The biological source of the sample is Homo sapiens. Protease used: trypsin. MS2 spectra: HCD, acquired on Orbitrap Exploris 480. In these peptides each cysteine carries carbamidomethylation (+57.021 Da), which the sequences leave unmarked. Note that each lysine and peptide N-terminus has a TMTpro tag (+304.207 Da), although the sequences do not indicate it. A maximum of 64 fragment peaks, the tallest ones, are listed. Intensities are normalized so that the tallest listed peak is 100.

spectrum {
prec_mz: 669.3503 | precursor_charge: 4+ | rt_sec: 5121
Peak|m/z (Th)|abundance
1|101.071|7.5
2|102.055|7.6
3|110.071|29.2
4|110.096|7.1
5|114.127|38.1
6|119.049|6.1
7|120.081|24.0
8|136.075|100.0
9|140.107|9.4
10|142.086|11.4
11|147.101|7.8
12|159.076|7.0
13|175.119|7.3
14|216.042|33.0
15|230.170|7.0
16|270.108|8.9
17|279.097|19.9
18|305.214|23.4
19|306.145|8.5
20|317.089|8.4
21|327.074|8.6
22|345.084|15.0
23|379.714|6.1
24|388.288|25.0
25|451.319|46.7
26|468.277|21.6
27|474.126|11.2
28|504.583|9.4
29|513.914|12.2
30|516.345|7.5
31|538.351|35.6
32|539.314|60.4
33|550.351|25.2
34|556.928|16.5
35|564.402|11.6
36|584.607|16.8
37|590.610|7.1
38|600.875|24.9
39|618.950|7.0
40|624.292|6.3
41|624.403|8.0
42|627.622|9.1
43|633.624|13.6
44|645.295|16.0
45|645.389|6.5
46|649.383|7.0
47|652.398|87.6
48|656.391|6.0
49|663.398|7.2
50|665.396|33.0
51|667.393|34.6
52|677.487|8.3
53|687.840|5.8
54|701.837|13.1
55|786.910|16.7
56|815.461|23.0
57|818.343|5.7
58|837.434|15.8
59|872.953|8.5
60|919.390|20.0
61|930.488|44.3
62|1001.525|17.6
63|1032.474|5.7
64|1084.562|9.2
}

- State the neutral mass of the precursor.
  That works out to 2673.372 Da: (m/z − 1.00728) × 4.

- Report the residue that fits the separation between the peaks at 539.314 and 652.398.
  Measured gap 113.084 versus residue mass 113.084: a match to leucine or isoleucine (L/I).

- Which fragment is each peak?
  451.32 y1+, 538.35 y2+, 667.39 y3+, 550.35 y4++, 600.88 y5++, 665.40 y6++, 786.91 y7++, 837.43 y8++, 872.95 y9++, 468.28 b1+, 539.31 b2+, 652.40 b3+, 815.46 b4+, 930.49 b5+, 1001.53 b6+, 649.38 y3-H2O+, 656.39 y6-H2O++, 1084.56 b7-H2O+, 624.40 a3+, 279.10 YD internal, 317.09 TY(+79.97)-CO internal, 327.07 TY(+79.97)-H2O internal, 345.08 TY(+79.97) internal, 474.13 TY(+79.97)E internal, 645.39 ETK-H2O internal, 663.40 ETK internal, 102.06 imm(E), 136.08 imm(Y), 216.04 imm(Y(ph)), 305.21 cleaved tag

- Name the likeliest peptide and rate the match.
  1. YALYDATY(+79.97)ETKESK - 0.98

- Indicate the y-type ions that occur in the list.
  y1, y2, y3, y4, y5, y6, y7, y8 and y9.

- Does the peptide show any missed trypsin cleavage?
  The missed-cleavage count is 1, with no cut after K11.